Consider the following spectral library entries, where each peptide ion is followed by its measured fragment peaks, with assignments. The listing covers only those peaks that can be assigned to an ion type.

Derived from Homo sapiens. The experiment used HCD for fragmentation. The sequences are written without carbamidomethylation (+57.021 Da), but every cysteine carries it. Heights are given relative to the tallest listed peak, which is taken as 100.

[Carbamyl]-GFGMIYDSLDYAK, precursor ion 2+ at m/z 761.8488
(120.081 18) = immonium F
(129.102 4) = y1-H2O
(130.086 3) = y1-NH3
(136.076 8) = immonium Y
(147.113 7) = y1
(177.102 3) = internal FG-CO
(201.123 2) = y2-NH3
(205.097 5) = internal FG
(218.150 8) = y2
(220.109 3) = a2
(235.108 2) = internal YA
(248.103 29) = b2
(279.097 6) = internal YD
(298.140 3) = internal DSL-H2O
(302.152 2) = internal GMI
(305.124 100) = b3
(316.150 6) = internal DSL
(336.137 2) = internal FGM
(348.118 2) = internal YDS-H2O
(366.129 5) = internal YDS
(381.213 14) = y3
(392.180 3) = internal IYD
(431.176 6) = internal DSLD
(436.164 10) = b4
(479.212 4) = y4-NH3
(496.239 13) = y4
(549.249 3) = b5
(592.295 3) = y5-NH3
(609.322 3) = y5
(696.356 11) = y6
(811.382 12) = y7
(956.434 2) = y8-H2O
(974.445 29) = y8
(1087.529 12) = y9
(1275.591 3) = y11
Confidence in the match: high, 99%